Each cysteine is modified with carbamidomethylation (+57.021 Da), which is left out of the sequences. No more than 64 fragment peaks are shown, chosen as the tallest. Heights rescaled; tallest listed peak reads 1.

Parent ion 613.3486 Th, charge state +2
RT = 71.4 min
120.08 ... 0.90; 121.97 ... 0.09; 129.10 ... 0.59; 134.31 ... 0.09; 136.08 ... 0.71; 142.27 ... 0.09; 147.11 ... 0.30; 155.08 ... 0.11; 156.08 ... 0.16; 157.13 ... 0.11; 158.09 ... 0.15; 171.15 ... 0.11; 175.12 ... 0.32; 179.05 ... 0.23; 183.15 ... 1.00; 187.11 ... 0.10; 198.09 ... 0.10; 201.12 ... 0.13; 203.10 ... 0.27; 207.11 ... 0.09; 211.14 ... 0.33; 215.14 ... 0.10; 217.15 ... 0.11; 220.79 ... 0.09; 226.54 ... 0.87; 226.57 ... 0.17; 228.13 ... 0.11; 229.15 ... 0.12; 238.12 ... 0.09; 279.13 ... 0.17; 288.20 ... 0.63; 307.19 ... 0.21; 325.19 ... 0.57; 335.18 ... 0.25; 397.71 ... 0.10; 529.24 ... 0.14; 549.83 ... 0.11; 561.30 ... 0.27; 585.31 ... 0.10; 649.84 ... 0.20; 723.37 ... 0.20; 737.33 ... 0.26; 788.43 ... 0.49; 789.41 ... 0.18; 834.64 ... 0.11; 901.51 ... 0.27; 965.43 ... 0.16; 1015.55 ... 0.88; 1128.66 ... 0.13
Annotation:
183.15	a2
1015.55	y9
288.20	y2
325.19	b3
788.43	y7
211.14	b2
175.12	y1
901.51	y8
561.30	y5
158.09	y1-17
Candidates, best first: {"PININISADLR": "99%"}
Mass error: +0.0 ppm; Share of listed intensity explained: 38%; From protein: TrkA family potassium uptake protein (CBS1_07325, A0ABX5QT16); Location: 5-15; Protein's organism: Fervidobacterium changbaicum; Precursor neutral mass: 1224.683 Da

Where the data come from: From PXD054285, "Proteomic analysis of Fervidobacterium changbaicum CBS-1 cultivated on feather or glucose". Taxonomy: Fervidobacterium changbaicum. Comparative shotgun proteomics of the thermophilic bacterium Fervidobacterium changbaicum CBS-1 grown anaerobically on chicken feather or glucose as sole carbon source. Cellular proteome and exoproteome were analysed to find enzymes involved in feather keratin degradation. The sample: strain: CBS-1; genome: CP026721. The sample was digested using trypsin. Recorded on Orbitrap Exploris 480.